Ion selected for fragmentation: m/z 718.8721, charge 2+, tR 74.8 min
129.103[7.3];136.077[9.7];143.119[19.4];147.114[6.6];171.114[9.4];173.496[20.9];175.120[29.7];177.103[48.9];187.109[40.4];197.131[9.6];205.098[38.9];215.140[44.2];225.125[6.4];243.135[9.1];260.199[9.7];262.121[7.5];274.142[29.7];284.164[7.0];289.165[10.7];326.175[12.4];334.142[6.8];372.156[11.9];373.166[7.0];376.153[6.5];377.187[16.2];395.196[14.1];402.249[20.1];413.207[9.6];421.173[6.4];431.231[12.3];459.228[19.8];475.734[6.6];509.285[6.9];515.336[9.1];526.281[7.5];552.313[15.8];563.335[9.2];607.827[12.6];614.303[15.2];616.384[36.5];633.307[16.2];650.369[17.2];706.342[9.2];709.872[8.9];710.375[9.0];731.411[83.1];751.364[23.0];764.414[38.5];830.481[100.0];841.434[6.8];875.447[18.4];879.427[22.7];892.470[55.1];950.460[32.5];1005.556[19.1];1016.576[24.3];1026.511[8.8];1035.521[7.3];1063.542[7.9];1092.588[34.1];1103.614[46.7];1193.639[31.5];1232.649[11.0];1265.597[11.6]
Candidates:
1. GFESK[Carboxymethyl]VDTILNR | 75%
2. anything else | 25%
Assigned peaks:
- y1+, 175.120
- y2+, 289.165
- y3+, 402.249
- y4+, 515.336
- y5+, 616.384
- y6+, 731.411
- y7+, 830.481
- y8+, 1016.576
- y9+, 1103.614
- y9++, 552.313
- y10+, 1232.649
- b2+, 205.098
- b3+, 334.142
- b4+, 421.173
- b6+, 706.342
- b9+, 1035.521
- y10-H2O++, 607.827
- a2+, 177.103
- precursor-H2O++, 709.872
- precursor-NH3++, 710.375
- int. TI-H2O, 197.131
- int. TI, 215.140
- int. SK[Carboxymethyl], 274.142

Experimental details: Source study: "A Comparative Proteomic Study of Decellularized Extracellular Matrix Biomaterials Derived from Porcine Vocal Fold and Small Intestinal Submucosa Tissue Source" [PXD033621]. Source species: Sus scrofa. The peptides come from proteins digested with trypsin. Instrument: Orbitrap Fusion.